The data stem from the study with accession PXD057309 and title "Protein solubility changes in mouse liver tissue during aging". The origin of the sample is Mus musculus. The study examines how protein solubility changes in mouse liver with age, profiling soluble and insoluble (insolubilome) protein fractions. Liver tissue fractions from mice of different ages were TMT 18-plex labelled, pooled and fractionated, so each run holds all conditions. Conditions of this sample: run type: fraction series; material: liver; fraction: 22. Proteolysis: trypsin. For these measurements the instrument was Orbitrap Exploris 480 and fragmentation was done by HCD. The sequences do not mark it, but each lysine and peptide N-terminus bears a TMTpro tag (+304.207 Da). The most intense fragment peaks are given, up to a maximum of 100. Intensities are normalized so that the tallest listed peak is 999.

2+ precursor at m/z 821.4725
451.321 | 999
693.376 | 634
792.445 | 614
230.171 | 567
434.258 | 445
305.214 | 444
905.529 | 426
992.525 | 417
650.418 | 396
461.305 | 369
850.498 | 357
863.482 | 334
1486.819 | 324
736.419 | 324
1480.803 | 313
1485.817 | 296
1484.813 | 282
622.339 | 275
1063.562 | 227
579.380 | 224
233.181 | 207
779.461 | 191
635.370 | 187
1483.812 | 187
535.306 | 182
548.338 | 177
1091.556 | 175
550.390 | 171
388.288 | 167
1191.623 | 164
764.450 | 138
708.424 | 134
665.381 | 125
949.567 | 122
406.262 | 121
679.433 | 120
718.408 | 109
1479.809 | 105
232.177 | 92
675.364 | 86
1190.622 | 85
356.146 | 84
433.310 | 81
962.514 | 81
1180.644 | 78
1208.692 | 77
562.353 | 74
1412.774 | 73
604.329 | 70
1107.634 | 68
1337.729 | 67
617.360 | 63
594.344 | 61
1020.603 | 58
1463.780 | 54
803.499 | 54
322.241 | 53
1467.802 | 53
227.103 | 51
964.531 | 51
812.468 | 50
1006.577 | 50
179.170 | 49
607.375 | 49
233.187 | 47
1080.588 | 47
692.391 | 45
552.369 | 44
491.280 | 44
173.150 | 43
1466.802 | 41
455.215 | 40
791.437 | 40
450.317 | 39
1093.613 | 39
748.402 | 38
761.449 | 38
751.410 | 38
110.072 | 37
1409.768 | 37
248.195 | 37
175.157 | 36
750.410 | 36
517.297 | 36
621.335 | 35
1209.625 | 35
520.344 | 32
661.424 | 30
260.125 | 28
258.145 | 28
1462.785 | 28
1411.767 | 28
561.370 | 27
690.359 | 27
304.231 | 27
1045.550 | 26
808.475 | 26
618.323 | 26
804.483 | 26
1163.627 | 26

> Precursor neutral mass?
1640.930 Da. Working: subtract the proton mass 1.00728 from the m/z, then multiply by 2.

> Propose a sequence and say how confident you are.
ETSAVAEAQK
Reliability: 0.99
Next best: none

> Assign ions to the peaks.
258.145: int. SAV; 260.125: int. TSA; 305.214: intact tag; 406.262: a1; 433.310: y1-H2O; 434.258: b1; 451.321: y1; 517.297: b2-H2O; 535.306: b2; 561.370: y2-H2O; 562.353: y2-NH3; 579.380: y2; 594.344: a3; 604.329: b3-H2O; 622.339: b3; 650.418: y3; 665.381: a4; 675.364: b4-H2O; 693.376: b4; 761.449: y4-H2O; 764.450: a5; 779.461: y4; 792.445: b5; 812.468: prec-H2O(2+); 850.498: y5; 863.482: b6; 949.567: y6; 964.531: a7; 992.525: b7; 1020.603: y7; 1045.550: b8-H2O; 1063.562: b8; 1107.634: y8; 1163.627: a9; 1191.623: b9; 1208.692: y9

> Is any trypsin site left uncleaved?
No missed sites.

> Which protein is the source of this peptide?
N-alpha-acetyltransferase 35, NatC auxiliary subunit (Naa35, Q6PHQ8), residues 254 to 263.

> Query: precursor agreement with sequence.
The computed m/z is 821.4688; the error is therefore +4.5 ppm.